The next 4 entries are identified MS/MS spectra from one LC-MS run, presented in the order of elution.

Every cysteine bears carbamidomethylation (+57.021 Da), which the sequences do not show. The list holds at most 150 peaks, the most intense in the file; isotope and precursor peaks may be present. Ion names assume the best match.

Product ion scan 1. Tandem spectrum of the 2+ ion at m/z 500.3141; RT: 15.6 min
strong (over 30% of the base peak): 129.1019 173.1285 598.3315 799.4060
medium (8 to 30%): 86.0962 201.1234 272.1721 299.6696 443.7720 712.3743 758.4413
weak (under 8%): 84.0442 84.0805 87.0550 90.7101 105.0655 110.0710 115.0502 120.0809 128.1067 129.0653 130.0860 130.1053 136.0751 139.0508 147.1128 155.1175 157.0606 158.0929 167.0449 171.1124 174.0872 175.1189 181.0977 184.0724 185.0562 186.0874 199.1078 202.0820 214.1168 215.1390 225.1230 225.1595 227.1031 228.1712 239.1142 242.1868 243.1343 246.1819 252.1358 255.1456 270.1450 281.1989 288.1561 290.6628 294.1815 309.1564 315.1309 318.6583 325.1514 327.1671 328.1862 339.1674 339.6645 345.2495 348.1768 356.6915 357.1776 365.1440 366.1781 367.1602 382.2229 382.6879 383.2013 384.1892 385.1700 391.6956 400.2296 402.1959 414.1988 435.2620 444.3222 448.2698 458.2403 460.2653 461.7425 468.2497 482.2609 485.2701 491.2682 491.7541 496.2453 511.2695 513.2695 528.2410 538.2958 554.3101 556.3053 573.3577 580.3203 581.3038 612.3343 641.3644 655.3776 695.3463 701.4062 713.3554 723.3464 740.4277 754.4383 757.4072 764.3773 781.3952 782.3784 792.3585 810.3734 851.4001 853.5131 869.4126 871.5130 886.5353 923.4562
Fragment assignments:
147.1128,y1 +K
246.1819,y2 +V
345.2495,y3 +V
444.3222,y4 +V
573.3577,y5 +E
758.4413,y7 +GQ
886.5353,y8 +K
443.7720,y8^2
242.1868,b2 +LK
556.3053,b5 +GQE
655.3776,b6 +V
853.5131,b8 +VV
129.1019,y1-H2O
130.0860,y1-NH3
228.1712,y2-H2O
740.4277,y7-H2O
435.2620,y8-NH3^2
225.1595,b2-NH3
281.1989,b3-H2O
538.2958,b5-H2O
270.1450,b5-NH3^2
84.0442,imm E-H2O
84.0805,imm K-NH3
86.0962,imm L/I
130.1053,y1-H2O 13C
Peptide candidates:
1) LKGQEVVVK: very likely

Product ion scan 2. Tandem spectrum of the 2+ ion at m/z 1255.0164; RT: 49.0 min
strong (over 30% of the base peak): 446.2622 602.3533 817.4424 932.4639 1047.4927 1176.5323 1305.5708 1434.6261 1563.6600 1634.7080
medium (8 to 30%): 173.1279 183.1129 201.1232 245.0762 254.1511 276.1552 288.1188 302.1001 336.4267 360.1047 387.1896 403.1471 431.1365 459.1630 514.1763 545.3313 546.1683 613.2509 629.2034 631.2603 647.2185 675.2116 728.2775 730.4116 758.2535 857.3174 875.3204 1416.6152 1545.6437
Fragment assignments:
276.1552,y2 +EK
446.2622,y4 +GL
545.3313,y5 +V
602.3533,y6 +G
730.4116,y7 +Q
817.4424,y8 +S
932.4639,y9 +D
1047.4927,y10 +D
1176.5323,y11 +E
1305.5708,y12 +E
1434.6261,y13 +E
1563.6600,y14 +E
1634.7080,y15 +A
201.1232,b2 +VT
387.1896,b4 +AD
631.2603,b6 +DE
875.3204,b8 +DE
1416.6152,y13-H2O
1545.6437,y14-H2O
183.1129,b2-H2O
254.1511,b3-H2O
613.2509,b6-H2O
728.2775,b7-H2O
857.3174,b8-H2O
173.1279,a2
245.0762,internal DE
288.1188,internal TAD
302.1001,internal ADD
360.1047,internal DDE
403.1471,internal TADD
Peptide candidates:
1) VTADDEDEAEEEEDDSQGVGLEK: near certain

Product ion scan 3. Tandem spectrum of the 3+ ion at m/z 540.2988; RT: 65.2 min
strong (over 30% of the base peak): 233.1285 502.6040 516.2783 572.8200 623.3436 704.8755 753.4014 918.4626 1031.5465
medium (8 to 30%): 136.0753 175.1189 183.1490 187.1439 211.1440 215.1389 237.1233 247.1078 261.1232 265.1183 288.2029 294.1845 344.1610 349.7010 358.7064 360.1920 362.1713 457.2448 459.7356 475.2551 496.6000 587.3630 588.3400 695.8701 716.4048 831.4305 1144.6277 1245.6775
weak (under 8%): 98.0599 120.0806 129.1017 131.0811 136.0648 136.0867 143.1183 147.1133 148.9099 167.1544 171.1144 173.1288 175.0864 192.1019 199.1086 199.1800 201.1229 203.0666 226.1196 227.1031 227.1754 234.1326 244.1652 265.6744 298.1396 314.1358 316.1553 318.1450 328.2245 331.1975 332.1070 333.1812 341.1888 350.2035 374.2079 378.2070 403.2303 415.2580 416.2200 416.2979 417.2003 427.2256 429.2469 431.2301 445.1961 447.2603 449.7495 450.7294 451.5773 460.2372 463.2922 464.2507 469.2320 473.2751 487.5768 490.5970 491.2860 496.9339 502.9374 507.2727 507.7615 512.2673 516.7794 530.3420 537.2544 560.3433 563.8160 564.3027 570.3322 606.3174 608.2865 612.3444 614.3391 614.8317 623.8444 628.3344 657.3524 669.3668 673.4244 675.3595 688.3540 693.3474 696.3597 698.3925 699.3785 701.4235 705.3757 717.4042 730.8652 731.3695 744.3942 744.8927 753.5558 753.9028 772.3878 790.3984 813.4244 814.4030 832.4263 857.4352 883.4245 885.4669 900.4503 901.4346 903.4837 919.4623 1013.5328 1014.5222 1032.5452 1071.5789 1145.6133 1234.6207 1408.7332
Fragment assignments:
175.1189,y1 +R
288.2029,y2 +I
416.2979,y3 +K
530.3420,y4 +N
265.6744,y4^2
587.3630,y5 +G
294.1845,y5^2
716.4048,y6 +E
358.7064,y6^2
831.4305,y7 +D
416.2200,y7^2
918.4626,y8 +S
459.7356,y8^2
1031.5465,y9 +L
516.2783,y9^2
1144.6277,y10 +L
572.8200,y10^2
1245.6775,y11 +T
623.3436,y11^2
1408.7332,y12 +Y
704.8755,y12^2
753.4014,y13^2 +P
502.6040,y13^3
211.1440,b2 +LP
374.2079,b3 +Y
475.2551,b4 +T
588.3400,b5 +L
701.4235,b6 +L
903.4837,b8 +SD
698.3925,y6-H2O
699.3785,y6-NH3
349.7010,y6-H2O^2
813.4244,y7-H2O
814.4030,y7-NH3
900.4503,y8-H2O
901.4346,y8-NH3
450.7294,y8-H2O^2
1013.5328,y9-H2O
507.2727,y9-H2O^2
507.7615,y9-NH3^2
563.8160,y10-H2O^2
564.3027,y10-NH3^2
614.3391,y11-H2O^2
614.8317,y11-NH3^2
695.8701,y12-H2O^2
696.3597,y12-NH3^2
744.3942,y13-H2O^2
457.2448,b4-H2O
570.3322,b5-H2O
885.4669,b8-H2O
1014.5222,b9-H2O
183.1490,a2
447.2603,a4
560.3433,a5
673.4244,a6
173.1288,internal LS-CO
187.1439,internal TL-CO
199.1800,internal LL-CO
201.1229,internal LS
203.0666,internal SD
215.1389,internal TL
227.1754,internal LL
233.1285,internal PY-CO
237.1233,internal YT-CO
247.1078,internal YT-H2O
261.1232,internal PY
265.1183,internal YT
328.2245,internal TLL
332.1070,internal SDE
344.1610,internal PYT-H2O
362.1713,internal PYT
415.2580,internal TLLS
445.1961,internal LSDE
491.2860,internal YTLL
136.0753,imm Y
234.1326,internal PY-CO 13C
350.2035,y6-H2O^2 13C
460.2372,y8^2 13C
502.9374,y13^3 13C
516.7794,y9^2 13C
623.8444,y11^2 13C
705.3757,y12^2 13C
717.4042,y6 13C
744.8927,y13-H2O^2 13C
753.9028,y13^2 13C
832.4263,y7 13C
919.4623,y8 13C
1032.5452,y9 13C
Peptide candidates:
1) LPYTLLSDEGNKIR: near certain

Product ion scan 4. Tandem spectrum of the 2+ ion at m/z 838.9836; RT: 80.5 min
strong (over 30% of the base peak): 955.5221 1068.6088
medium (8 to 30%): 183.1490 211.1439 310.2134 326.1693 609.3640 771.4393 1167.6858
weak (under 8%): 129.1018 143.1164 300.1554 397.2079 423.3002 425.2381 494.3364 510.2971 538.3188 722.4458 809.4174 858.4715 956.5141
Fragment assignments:
771.4393,y7
858.4715,y8 +S
955.5221,y9 +P
1068.6088,y10 +L
1167.6858,y11 +V
300.1554,b3 +ALD
397.2079,b4 +P
510.2971,b5 +I
609.3640,b6 +V
722.4458,b7 +L
129.1018,y1-H2O
183.1490,internal PI-CO
211.1439,internal PI
310.2134,internal PIV
423.3002,internal PIVL
425.2381,internal DPIV
Peptide candidates:
1) ALDPIVLPSPNSQVVK: very likely

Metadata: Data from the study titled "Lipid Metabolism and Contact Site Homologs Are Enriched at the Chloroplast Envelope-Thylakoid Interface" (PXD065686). The sample comes from Lathyrus oleraceus. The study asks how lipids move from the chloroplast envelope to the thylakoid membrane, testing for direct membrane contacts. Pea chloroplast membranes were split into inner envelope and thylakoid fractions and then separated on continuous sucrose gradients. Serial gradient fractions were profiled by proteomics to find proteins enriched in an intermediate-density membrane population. Recorded for this sample: material: chloroplast membrane fraction; extract: sucrose gradient membrane fraction, in-gel tryptic digest. Protease: trypsin. Data acquired on Orbitrap Eclipse.